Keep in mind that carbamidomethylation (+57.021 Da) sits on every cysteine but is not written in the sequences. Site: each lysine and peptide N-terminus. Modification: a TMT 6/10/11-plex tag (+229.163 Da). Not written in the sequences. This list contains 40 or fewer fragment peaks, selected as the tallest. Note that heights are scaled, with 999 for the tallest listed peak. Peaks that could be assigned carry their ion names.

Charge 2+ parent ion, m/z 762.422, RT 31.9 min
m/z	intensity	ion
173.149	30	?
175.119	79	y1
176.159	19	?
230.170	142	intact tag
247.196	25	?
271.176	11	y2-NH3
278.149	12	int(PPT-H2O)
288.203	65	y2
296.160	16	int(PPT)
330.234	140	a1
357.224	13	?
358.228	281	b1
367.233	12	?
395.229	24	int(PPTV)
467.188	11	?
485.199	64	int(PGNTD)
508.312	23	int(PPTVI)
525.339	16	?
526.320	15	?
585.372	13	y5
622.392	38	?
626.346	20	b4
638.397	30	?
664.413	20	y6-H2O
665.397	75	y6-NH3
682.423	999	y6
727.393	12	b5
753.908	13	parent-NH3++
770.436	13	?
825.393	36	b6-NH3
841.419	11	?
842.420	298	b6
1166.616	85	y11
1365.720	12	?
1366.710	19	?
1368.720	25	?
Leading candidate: QPGNTDPPTVIR
Probability correct: 99%
Lower-ranked matches: nothing close
Molecular formula: C63[13C]4H111N18[15N]O21; Calculated mass: 1522.8306 Da; Matched intensity: 89%; Bonds covered: 7 of 11; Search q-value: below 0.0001; Measured neutral mass: 1522.829 Da; Order taken from the database: P2-N4, P8-V10

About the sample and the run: The sample comes from Mus musculus. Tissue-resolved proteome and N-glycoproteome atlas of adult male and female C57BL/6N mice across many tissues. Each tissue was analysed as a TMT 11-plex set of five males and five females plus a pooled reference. The proteins were cleaved with trypsin. Fragmentation: HCD; instrument: Orbitrap Exploris 240.